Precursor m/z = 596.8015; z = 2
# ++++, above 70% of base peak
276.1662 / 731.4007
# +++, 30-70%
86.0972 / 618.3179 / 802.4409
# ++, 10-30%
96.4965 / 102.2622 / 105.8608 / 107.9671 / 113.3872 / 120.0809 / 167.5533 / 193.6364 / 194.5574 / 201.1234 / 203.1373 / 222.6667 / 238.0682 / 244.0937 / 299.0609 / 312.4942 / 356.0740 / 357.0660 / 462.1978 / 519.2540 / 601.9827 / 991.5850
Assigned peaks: y2 +TR 276.1662 | y5 +AGD 519.2540 | y6 +V 618.3179 | y7 +I 731.4007 | y8 +A 802.4409 | b3 +GAD 244.0937 | b5 +FA 462.1978 | imm. L/I 86.0972 | imm. F 120.0809
Sequence: GADFAIVAGDTR - 99%
Modifications: none; Formula: C51H81N15O18; Calculated mass: 1191.5884 Da; Explained intensity: 55%; Bonds covered: 6 of 11; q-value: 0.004; Measured neutral mass: 1191.588 Da

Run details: In terms of species, the sample is from Verticillium dahliae JR2. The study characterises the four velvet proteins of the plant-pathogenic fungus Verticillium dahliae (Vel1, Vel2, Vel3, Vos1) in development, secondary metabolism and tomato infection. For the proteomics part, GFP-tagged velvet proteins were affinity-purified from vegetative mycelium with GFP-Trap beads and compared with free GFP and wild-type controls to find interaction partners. Sample conditions: strain: JR2; material: mycelium; medium: potato dextrose medium; time: 72 h growth; extract: GFP-Trap affinity pull-down. Cleaved with trypsin. The instrument used was Q Exactive HF. The software merged each recognised isotope cluster into one peak at charge 1.